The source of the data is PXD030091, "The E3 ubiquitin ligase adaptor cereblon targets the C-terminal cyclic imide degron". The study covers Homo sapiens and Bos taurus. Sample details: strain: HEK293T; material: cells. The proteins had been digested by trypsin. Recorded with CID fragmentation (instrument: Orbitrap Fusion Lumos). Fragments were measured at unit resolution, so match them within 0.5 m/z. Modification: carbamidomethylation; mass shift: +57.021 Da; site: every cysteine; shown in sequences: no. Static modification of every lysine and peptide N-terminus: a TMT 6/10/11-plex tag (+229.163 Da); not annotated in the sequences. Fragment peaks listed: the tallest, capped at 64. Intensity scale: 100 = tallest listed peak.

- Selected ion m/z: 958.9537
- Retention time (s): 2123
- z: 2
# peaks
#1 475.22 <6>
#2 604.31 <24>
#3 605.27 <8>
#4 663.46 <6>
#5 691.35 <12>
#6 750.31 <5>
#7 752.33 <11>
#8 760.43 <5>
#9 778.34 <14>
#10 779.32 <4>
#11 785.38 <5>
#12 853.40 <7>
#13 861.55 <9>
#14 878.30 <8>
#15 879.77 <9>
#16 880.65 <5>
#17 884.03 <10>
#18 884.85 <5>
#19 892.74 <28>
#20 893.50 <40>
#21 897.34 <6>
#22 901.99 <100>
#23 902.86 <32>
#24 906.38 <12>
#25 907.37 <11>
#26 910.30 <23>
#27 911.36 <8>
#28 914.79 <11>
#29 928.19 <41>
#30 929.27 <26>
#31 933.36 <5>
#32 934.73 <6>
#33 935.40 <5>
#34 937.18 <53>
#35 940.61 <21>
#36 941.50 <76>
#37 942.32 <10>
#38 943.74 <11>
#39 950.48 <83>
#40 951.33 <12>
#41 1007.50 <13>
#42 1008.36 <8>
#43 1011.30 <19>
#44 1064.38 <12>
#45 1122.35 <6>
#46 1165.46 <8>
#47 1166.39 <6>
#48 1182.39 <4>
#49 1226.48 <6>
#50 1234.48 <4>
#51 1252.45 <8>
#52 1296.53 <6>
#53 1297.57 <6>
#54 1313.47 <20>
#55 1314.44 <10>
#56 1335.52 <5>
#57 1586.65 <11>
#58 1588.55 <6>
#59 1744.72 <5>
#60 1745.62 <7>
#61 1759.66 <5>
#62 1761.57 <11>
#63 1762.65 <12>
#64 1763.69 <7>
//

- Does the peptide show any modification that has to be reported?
  No, none.

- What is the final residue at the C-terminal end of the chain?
  Asparagine, i.e. N.

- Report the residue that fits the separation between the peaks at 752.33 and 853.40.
  For a gap of 101.07, the match is threonine (T), with residue mass 101.05.

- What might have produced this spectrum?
  TGSESSQTGTSTTSSRN - 99%

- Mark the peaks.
  752.33 [y7]; 853.40 [y8]; 910.30 [y9]; 1011.30 [y10]; 1226.48 [y12]; 1313.47 [y13]; 1586.65 [y16]; 475.22 [b3]; 604.31 [b4]; 691.35 [b5]; 778.34 [b6]; 906.38 [b7]; 1007.50 [b8]; 1064.38 [b9]; 1165.46 [b10]; 1252.45 [b11]; 1122.35 [y11-NH3]; 1296.53 [y13-NH3]; 760.43 [b6-H2O]; 1234.48 [b11-H2O]; 1335.52 [b12-H2O]; 663.46 [a5]; 750.31 [a6]; 878.30 [a7]; 605.27 [b4 13C]; 779.32 [b6 13C]; 911.36 [y9 13C]; 1008.36 [b8 13C]; 1166.39 [b10 13C]; 1297.57 [y13-NH3 13C]; 1314.44 [y13 13C]

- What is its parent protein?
  Eukaryotic translation initiation factor 4B (EIF4B, P23588, Homo sapiens), residues 420 to 436.